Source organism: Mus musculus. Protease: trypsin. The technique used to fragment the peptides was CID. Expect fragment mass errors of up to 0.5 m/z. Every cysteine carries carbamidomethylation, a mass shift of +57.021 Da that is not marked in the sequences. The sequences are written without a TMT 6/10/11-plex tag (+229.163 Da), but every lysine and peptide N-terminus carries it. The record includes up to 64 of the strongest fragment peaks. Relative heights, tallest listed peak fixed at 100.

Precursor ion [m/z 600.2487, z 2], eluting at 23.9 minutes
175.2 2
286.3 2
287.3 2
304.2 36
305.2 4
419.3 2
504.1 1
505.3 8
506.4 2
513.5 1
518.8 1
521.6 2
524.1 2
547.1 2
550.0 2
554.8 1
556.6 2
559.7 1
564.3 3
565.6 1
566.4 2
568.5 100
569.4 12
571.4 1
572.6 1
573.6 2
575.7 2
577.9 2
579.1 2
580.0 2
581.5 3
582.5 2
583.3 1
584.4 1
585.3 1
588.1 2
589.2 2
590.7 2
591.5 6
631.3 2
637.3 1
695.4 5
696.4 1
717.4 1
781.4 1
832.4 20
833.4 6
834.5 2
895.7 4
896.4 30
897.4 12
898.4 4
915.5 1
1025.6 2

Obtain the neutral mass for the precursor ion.
Mass (neutral) 1198.483 Da, computed as (m/z − 1.00728) × 2.

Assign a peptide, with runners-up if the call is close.
1) CDM[Oxidation]EDER - probable

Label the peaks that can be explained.
- y2+, 304.2
- b2+, 505.3
- b2+ M+1, 506.4
- parent-H2O++, 591.5
- y5+, 695.4
- y5+ M+1, 696.4
- b5+, 896.4
- b5+ M+1, 897.4
- b6+, 1025.6

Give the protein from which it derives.
Ras-related protein Rab-3C (Rab3c, P62823), residues 145 to 151; the same sequence is also encoded elsewhere (other genes: 1).

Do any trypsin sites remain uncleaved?
Zero missed sites.